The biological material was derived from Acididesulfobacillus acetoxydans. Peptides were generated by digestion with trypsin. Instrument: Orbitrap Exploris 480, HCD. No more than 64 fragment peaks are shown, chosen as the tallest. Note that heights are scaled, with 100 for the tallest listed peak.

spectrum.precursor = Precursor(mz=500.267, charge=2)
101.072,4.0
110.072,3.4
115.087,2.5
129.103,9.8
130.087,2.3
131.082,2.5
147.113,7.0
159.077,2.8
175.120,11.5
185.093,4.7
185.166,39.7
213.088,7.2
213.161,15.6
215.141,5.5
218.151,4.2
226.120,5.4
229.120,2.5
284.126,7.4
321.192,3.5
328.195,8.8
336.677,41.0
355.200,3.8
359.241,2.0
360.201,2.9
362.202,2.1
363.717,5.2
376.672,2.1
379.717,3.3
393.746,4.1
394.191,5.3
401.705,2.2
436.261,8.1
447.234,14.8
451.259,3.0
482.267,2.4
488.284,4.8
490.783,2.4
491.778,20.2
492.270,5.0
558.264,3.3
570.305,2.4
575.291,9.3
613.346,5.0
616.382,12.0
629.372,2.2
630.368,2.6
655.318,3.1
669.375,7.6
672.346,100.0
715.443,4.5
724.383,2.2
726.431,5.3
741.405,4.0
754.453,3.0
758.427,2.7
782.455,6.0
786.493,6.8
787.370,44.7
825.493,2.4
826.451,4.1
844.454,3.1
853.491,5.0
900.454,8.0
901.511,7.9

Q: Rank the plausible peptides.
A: VLDPQSANR (confidence 0.99)

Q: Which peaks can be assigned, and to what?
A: imm Q 101.072 | internal-SA-CO 131.082 | internal-SA 159.077 | y(1)+ 175.120 | internal-DP-CO 185.093 | a(2)+ 185.166 | internal-DP 213.088 | b(2)+ 213.161 | internal-PQ 226.120 | internal-LD 229.120 | y(6)++ 336.677 | y(3)+ 360.201 | y(7)++ 394.191 | y(4)+ 447.234 | y(5)-NH3+ 558.264 | y(5)+ 575.291 | y(6)-NH3+ 655.318 | y(6)+ 672.346 | y(7)+ 787.370 | y(8)+ 900.454

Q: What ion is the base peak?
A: The ion y(6)+ accounts for m/z 672.346: the last 6 residues (PQSANR), charge 1+.

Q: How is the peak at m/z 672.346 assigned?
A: m/z 672.346 represents y(6)+, namely the last 6 residues (PQSANR), charge 1+.

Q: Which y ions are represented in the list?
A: y1, y3, y4, y5, y6, y7 and y8.